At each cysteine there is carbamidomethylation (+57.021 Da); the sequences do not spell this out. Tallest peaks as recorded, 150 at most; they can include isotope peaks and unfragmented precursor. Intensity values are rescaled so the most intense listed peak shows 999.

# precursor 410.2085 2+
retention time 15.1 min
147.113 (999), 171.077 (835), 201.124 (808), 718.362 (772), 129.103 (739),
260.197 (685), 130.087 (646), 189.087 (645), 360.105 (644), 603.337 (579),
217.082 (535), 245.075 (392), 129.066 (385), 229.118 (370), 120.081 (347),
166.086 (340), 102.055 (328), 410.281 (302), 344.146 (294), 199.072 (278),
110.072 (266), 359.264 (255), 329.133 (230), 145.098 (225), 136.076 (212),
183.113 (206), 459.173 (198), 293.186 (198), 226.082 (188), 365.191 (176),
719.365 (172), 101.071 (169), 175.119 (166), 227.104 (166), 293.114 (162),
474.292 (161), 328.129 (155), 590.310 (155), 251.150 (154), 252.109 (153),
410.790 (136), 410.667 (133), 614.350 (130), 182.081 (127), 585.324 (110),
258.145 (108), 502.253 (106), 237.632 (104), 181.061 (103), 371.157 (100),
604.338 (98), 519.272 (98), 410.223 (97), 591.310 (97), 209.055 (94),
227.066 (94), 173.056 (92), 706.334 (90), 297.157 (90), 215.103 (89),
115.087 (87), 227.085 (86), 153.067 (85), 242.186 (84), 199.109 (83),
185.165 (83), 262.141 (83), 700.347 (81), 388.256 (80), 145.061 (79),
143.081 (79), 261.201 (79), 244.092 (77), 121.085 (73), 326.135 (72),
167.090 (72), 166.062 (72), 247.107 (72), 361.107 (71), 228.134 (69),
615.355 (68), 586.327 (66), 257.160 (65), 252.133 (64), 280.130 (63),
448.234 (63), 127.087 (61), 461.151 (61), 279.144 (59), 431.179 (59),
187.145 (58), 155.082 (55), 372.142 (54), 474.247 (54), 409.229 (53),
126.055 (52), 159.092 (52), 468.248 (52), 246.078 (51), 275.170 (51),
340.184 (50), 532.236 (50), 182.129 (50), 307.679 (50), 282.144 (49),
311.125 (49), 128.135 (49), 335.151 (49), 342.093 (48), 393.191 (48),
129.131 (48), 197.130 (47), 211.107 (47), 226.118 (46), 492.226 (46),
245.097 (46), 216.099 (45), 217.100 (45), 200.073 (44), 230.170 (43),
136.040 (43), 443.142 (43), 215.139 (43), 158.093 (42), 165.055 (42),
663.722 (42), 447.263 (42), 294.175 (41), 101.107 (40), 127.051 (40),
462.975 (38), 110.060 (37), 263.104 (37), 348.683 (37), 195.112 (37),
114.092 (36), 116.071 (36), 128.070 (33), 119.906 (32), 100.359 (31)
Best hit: TDEDVLK
Reliability: high, 99%
Close rivals: none in contention
Monoisotopic mass: 818.4022 Da
Mass error: +0.3 ppm
Stretches of unproven order: none
Ion assignments:
y1 147.11
y6 718.36
y1-H2O 129.10
y2 260.20
y1-NH3 130.09
a2 189.09
internal DED 360.11
y5 603.34
b2 217.08
imm. E 102.06
internal EDV 344.15
b2-H2O 199.07
y3 359.26
internal DEDV 459.17
y6 isotope 719.37
y4 474.29
y5-H2O 585.32
y5 isotope 604.34
y2-H2O 242.19
y6-H2O 700.35
y2 isotope 261.20
internal EDV-H2O 326.14
internal DED isotope 361.11
y5-H2O isotope 586.33
b4 461.15
internal DED-H2O 342.09
b2-H2O isotope 200.07
b4-H2O 443.14
imm. K 101.11

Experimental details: The peptides come from proteins digested with trypsin. Data were collected with HCD fragmentation on Q Exactive HF.